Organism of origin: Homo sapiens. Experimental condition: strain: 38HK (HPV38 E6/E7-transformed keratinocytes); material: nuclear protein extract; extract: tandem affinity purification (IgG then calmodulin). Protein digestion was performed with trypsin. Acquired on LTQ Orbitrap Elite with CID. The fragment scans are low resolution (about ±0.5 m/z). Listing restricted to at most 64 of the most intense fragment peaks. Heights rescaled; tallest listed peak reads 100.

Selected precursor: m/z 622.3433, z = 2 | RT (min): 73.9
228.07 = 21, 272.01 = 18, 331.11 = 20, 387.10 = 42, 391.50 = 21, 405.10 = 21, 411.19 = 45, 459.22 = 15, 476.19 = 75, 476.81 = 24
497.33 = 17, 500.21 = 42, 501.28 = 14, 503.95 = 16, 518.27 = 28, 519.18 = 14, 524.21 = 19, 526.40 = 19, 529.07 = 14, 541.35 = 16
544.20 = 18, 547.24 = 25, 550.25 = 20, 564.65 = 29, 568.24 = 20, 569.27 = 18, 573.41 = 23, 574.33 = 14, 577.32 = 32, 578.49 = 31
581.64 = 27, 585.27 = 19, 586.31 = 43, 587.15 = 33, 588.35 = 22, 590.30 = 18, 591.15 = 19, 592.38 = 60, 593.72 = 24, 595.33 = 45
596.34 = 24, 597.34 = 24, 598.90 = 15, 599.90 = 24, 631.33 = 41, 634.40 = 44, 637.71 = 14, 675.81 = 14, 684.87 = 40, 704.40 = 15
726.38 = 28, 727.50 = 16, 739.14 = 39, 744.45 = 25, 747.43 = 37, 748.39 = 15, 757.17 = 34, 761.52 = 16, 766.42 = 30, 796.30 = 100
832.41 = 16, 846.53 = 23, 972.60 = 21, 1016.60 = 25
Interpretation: [+57.0215]-VDDLLIIEEK
Conf.: medium, 75%
Other candidates: VD[+57.0215]DLLIIEEK (very low, 5%)
Neutral mass: 1242.672 Da
Fragment ions under the best match: 272.01 is b2, 387.10 is b3, 405.10 is y3, 500.21 is b4, 518.27 is y4, 585.27 is a5, 595.33 is b5-H2O, 631.33 is y5, 726.38 is b6, 727.50 is b6 M+1, 744.45 is y6, 972.60 is y8